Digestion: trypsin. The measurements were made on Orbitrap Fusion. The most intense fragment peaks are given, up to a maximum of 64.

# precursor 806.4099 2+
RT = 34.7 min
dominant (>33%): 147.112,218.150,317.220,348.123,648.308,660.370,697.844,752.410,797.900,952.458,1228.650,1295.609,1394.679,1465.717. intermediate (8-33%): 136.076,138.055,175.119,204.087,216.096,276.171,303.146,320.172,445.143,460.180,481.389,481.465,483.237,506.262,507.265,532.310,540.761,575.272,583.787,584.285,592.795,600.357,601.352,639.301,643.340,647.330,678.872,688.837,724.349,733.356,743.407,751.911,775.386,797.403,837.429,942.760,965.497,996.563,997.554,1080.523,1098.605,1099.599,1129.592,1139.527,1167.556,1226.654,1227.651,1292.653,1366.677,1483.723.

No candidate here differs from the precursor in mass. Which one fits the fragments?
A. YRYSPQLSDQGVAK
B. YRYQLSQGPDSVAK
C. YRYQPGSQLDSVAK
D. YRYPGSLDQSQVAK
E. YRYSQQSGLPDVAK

YRYPGSLDQSQVAK, option D. Matched b and y ions per candidate: 13 for A, 14 for B, 13 for C, 22 for D and 13 for E.

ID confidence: 0.99
Interpreted peaks: imm(Y) 136.076, y1+ 147.112, internal QS 216.096, y2+ 218.150, b2-NH3+ 303.146, y3+ 317.220, b2+ 320.172, b3+ 483.237, y5+ 532.310, b9++ 540.761, b10-H2O++ 575.272, b10++ 584.285, b11-H2O++ 639.301, y6-NH3+ 643.340, b11++ 648.308, y6+ 660.370, b12-H2O++ 688.837, b12++ 697.844, b6+ 724.349, b13++ 733.356, precursor-H2O++ 797.403, precursor-NH3++ 797.900, b7+ 837.429, b8+ 952.458, b9+ 1080.523, y11+ 1129.592, b10+ 1167.556, y12+ 1292.653, b11+ 1295.609, a12+ 1366.677, b12+ 1394.679, b13+ 1465.717